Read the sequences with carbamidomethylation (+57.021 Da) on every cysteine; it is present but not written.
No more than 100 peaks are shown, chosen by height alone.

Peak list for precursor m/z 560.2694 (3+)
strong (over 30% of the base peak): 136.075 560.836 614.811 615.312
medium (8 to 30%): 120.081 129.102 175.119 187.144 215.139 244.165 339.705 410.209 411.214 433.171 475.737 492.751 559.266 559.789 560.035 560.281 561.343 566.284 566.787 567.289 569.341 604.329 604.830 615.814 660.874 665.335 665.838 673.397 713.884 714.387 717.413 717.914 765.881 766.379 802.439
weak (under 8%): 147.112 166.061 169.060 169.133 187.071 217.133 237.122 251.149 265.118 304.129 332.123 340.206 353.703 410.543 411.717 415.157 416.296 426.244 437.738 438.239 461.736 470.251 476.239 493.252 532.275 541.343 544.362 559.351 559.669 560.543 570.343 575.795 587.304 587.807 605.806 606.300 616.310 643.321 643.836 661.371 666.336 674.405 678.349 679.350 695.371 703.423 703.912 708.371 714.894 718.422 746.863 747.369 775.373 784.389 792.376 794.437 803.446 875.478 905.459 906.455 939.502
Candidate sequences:
1. EGYTPFNSGGSRPPGR: 0.99
PTMs: none
Intensity explained: 41%
Order not fixed by the main ion series: N7-R12, P13-G15
Annotated peaks: 120.081 = imm. F; 136.075 = imm. Y; 169.060 = b2-H2O; 175.119 = y1; 187.071 = b2; 332.123 = b3-H2O; 426.244 = y4; 433.171 = b4-H2O; 492.751 = y10++; 493.252 = y10++ isotope; 566.284 = y11++; 566.787 = y11++ isotope; 567.289 = y11++ 2nd isotope; 605.806 = y12-H2O++; 606.300 = y12-NH3++; 614.811 = y12++; 615.312 = y12++ isotope; 615.814 = y12++ 2nd isotope; 616.310 = y12++ 3rd isotope; 665.335 = y13++; 665.838 = y13++ isotope; 666.336 = y13++ 2nd isotope; 746.863 = y14++; 747.369 = y14++ isotope; 766.379 = y15-H2O++; 775.373 = y15++

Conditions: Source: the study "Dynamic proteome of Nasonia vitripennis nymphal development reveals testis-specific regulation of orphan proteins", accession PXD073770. The biological source of the sample is Nasonia vitripennis. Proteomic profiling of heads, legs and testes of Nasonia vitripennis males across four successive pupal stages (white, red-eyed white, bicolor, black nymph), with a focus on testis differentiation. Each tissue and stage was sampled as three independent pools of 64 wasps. Proteolysis was carried out with trypsin. Acquisition instrument: Q Exactive HF.